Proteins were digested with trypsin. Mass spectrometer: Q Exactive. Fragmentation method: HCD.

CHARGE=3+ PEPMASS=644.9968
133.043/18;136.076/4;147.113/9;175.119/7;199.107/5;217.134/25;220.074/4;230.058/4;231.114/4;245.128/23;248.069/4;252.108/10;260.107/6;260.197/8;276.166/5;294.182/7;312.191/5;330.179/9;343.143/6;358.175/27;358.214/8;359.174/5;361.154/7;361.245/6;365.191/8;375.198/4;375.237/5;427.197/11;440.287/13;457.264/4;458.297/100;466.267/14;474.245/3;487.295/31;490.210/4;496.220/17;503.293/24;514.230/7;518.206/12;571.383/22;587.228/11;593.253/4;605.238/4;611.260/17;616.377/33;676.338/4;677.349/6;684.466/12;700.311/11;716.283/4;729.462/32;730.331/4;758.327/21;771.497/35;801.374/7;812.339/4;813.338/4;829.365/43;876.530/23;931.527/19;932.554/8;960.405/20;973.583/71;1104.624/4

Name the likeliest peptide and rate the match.
HNIMDFAMPFLIQVTR, 0.99

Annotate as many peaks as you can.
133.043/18 ?;136.076/4 ?;147.113/9 ?;175.119/7 y_1;199.107/5 ?;217.134/25 PF-CO internal;220.074/4 ?;230.058/4 ?;231.114/4 ?;245.128/23 PF internal;248.069/4 ?;252.108/10 b_2;260.107/6 ?;260.197/8 ?;276.166/5 y_2;294.182/7 ?;312.191/5 ?;330.179/9 ?;343.143/6 ?;358.175/27 ?;358.214/8 PFL internal;359.174/5 NIM internal;361.154/7 ?;361.245/6 ?;365.191/8 b_3;375.198/4 ?;375.237/5 y_3;427.197/11 ?;440.287/13 ?;457.264/4 ?;458.297/100 ?;466.267/14 ?;474.245/3 ?;487.295/31 y_8++;490.210/4 ?;496.220/17 ?;503.293/24 y_4;514.230/7 ?;518.206/12 ?;571.383/22 ?;587.228/11 ?;593.253/4 b_5-H2O;605.238/4 ?;611.260/17 b_5;616.377/33 y_5;676.338/4 ?;677.349/6 ?;684.466/12 ?;700.311/11 ?;716.283/4 ?;729.462/32 y_6;730.331/4 a_6;758.327/21 b_6;771.497/35 ?;801.374/7 a_7;812.339/4 b_7-NH3;813.338/4 b_7-NH3 isotope;829.365/43 b_7;876.530/23 y_7;931.527/19 ?;932.554/8 ?;960.405/20 b_8;973.583/71 y_8;1104.624/4 y_9

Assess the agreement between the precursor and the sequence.
The calculated m/z equals 644.9989; accordingly, the error equals -3.3 ppm.